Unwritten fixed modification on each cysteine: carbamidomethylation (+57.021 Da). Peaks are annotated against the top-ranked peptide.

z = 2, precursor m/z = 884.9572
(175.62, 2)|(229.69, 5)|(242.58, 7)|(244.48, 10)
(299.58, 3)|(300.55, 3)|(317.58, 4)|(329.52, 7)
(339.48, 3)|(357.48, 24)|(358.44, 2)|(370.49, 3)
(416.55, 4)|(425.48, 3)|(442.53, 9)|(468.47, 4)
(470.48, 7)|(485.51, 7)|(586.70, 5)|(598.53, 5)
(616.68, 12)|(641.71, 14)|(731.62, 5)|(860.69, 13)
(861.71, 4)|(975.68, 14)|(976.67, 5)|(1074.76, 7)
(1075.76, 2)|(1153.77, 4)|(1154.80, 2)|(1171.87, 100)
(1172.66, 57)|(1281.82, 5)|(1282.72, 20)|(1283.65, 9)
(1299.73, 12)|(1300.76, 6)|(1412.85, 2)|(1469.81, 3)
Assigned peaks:
317.58 → y3 +AAR
416.55 → y4 +V
616.68 → y6 +TV
731.62 → y7 +D
860.69 → y8 +E
975.68 → y9 +D
1074.76 → y10 +V
1171.87 → y11 +P
586.70 → y11 2+
1299.73 → y12 +Q
1412.85 → y13 +L
1469.81 → y14 +G
357.48 → b4
470.48 → b5 +L
1281.82 → y12-H2O
1282.72 → y12-NH3
641.71 → y12-H2O 2+
339.48 → b4-H2O
329.52 → a4
442.53 → a5
358.44 → b4 isotope
861.71 → y8 isotope
976.67 → y9 isotope
1075.76 → y10 isotope
1283.65 → y12-NH3 isotope
1300.76 → y12 isotope
Best hit: IDAGLQPVDEDTVVAAR, confident
PTMs: none; Chemical formula: C75H125N21O28; Explained intensity: 72%; Bonds covered: 11 of 16; Measured neutral mass: 1767.900 Da

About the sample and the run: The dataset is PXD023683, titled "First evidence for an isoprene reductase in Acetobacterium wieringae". The sample: organism: enrichment culture (Acetobacterium wieringae and Comamonas sp.); material: cells; medium: H2/bicarbonate minimal medium; treatment: isoprene; time: 10 days. Enzyme: trypsin. The instrument was Orbitrap Fusion Lumos, and the fragmentation method was HCD. Fragment tolerance: 0.5 m/z.